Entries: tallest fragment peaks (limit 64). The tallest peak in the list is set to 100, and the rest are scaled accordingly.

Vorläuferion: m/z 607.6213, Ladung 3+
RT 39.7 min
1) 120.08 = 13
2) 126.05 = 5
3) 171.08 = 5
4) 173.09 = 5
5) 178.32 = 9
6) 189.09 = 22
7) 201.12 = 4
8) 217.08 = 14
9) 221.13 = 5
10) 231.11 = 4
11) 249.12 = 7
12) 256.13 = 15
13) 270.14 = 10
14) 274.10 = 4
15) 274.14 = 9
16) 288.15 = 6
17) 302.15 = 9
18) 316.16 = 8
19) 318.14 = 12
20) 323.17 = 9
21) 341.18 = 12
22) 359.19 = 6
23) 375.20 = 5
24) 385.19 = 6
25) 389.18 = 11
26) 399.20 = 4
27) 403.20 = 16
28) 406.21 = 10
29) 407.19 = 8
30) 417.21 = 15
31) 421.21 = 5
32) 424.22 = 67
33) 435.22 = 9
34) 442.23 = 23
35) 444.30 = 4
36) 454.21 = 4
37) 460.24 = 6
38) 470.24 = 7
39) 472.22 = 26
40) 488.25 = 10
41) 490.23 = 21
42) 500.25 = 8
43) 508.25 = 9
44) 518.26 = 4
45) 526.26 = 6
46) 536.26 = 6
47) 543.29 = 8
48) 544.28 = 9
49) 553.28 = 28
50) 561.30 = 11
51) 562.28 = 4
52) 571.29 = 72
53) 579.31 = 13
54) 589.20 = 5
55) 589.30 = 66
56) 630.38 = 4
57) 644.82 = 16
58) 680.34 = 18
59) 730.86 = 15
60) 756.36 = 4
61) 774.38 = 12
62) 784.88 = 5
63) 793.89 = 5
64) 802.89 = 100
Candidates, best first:
1. SEGSTASQAAWDADLRR [90%]
Modifications: none; Mass error: -1.6 ppm; Bond coverage: 6 of 16; Residues the ladder does not order: S1-E2, S7-D14, L15-R17
Assignments: 189.09 (a2); 217.08 (b2); 274.10 (b3); 444.30 (y3); 644.82 (y11^2); 680.34 (y12^2); 730.86 (y13^2); 774.38 (y14^2); 793.89 (y15-18^2); 802.89 (y15^2)

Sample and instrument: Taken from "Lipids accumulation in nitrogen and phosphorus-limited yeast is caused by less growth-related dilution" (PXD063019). Organisms in this study: Yarrowia lipolytica and Rhodotorula toruloides. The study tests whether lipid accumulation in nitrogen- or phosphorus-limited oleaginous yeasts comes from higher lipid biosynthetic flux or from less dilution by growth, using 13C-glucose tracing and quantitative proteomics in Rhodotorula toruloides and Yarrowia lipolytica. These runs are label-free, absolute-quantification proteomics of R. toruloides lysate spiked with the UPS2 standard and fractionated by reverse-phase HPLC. Sample details: strain: IFO0880; material: cells; method: label-free data-dependent acquisition, Orbitrap Fusion Lumos. The peptides come from proteins digested with trypsin. Fragmentation: HCD.